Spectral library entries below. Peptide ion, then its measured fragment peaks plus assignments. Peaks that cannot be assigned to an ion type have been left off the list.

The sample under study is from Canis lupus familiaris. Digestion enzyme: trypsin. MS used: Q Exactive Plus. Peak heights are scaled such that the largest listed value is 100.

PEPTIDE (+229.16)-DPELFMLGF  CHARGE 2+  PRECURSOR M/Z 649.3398
104.053	25	immonium M
120.081	100	immonium F
166.086	23	y1
171.112	8	LG internal
217.136	9	ML-28 internal
223.107	8	y2
230.170	26	tag ion
245.133	4	ML internal
279.115	4	FM internal
345.196	28	b1
543.295	5	a3
571.292	30	b3
656.379	9	a4
684.377	53	b4
803.445	9	a5
831.444	57	b5
P(correct): 0.99

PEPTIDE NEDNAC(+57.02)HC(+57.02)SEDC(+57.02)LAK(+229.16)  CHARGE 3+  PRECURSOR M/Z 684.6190
102.055	19	immonium E
110.071	23	immonium H
133.043	21	immonium C(cam)
216.098	26	a2
226.082	11	b2-18
227.066	8	b2-17
230.077	5	DN internal
230.170	27	tag ion
244.092	16	b2
248.070	3	C(+57.02)S internal
270.101	4	C(+57.02)H-28 internal
276.064	5	DC(+57.02) internal
298.096	12	C(+57.02)H internal
359.122	3	b3
376.275	55	y1
447.312	100	y2
544.203	3	b5
560.396	27	y3
674.813	4	y9^2+
835.452	9	y5
904.880	6	y13^2+
1051.531	6	y7
1211.550	6	y8
1332.407	3	b11
P(correct): 0.99

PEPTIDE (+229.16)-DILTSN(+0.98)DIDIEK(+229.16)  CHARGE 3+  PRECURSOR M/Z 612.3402
102.055	3	immonium E
171.076	3	TS-18 internal
185.055	5	SN(+0.98)-18 internal
189.086	3	TS internal
201.123	37	DI-28 internal
203.066	11	SN(+0.98) internal
215.138	4	LT internal
229.118	13	DI internal
230.170	43	tag ion
231.061	12	N(+0.98)D internal
318.093	15	SN(+0.98)D internal
344.146	3	N(+0.98)DI internal
345.197	33	b1
376.275	69	y1
419.139	3	TSN(+0.98)D internal
430.286	14	a2
458.281	41	b2
459.173	3	N(+0.98)DID internal
487.307	10	y2-18
505.318	100	y2
543.371	5	a3
571.365	50	b3
618.401	33	y3
644.418	4	a4
654.401	12	b4-18
672.412	30	b4
715.419	5	y4-18
733.429	47	y4
741.434	8	b5-18
759.443	11	b5
846.513	4	y5
874.469	9	b6
971.491	5	b7-18
989.498	48	b7
1217.609	16	b9
P(correct): 0.99

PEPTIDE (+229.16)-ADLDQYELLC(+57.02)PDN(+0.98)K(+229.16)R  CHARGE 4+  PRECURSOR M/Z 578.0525
101.071	18	immonium Q
102.055	15	immonium E
133.043	11	immonium C(cam)
136.076	100	immonium Y
175.119	21	y1
230.170	47	tag ion
265.117	4	YE-28 internal
266.692	51	y2^2+
274.120	4	LC(+57.02) internal
293.113	5	YE internal
301.206	9	b1
324.205	22	y3^2+
416.233	29	b2
430.239	9	y5^2+
510.261	16	y6^2+
529.319	16	b3
532.377	12	y2
566.804	22	y7^2+
623.343	21	y8^2+
644.343	41	b4
647.398	5	y3
678.857	5	y9-18^2+
687.863	13	y9^2+
744.406	6	a5
769.399	6	y10^2+
772.403	29	b5
1064.501	4	b7
P(correct): 0.99